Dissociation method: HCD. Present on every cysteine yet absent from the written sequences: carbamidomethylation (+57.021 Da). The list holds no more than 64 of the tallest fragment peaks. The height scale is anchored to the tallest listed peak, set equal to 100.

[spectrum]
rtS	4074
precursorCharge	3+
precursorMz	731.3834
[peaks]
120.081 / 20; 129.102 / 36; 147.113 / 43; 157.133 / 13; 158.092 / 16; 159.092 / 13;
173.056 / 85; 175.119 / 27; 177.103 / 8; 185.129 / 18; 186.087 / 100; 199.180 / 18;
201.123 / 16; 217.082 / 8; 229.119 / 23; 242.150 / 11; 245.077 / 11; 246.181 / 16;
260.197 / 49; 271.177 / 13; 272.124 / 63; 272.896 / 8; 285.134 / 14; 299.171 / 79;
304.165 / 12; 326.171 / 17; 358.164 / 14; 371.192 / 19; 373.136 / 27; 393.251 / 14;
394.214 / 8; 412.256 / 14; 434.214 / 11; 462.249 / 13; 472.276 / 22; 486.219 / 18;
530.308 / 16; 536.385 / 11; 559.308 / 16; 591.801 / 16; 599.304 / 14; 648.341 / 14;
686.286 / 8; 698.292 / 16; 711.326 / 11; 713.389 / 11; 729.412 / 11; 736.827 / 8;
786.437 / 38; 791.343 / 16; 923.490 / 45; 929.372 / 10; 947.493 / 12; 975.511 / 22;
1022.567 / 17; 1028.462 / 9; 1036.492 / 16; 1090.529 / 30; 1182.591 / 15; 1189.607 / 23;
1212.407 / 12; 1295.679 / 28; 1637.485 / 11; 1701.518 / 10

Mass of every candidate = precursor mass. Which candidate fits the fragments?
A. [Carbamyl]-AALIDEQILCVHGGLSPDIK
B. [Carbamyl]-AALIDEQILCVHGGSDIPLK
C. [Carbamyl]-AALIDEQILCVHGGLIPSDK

Which one? A, [Carbamyl]-AALIDEQILCVHGGLSPDIK. Counting the matched b and y ions gives 17 for A, 15 for B and 15 for C.

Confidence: 0.99
Annotation:
  129.10 y1-H2O
  147.11 y1
  157.13 internal AL-CO
  158.09 a2
  185.13 internal AL
  186.09 b2
  201.12 internal LS
  217.08 internal DE-CO
  229.12 internal ID
  242.15 internal QI
  245.08 internal DE
  260.20 y2
  271.18 a3
  299.17 b3
  326.17 internal PDI
  358.16 internal IDE
  371.19 internal EQI
  373.14 internal DEQ
  412.26 b4
  462.25 y9^2+
  472.28 y4
  486.22 internal IDEQ
  559.31 y5
  591.80 y11^2+
  648.34 y12^2+
  729.41 y7
  786.44 y8
  923.49 y9
  947.49 y17^2+
  1022.57 y10
  1182.59 y11
  1295.68 y12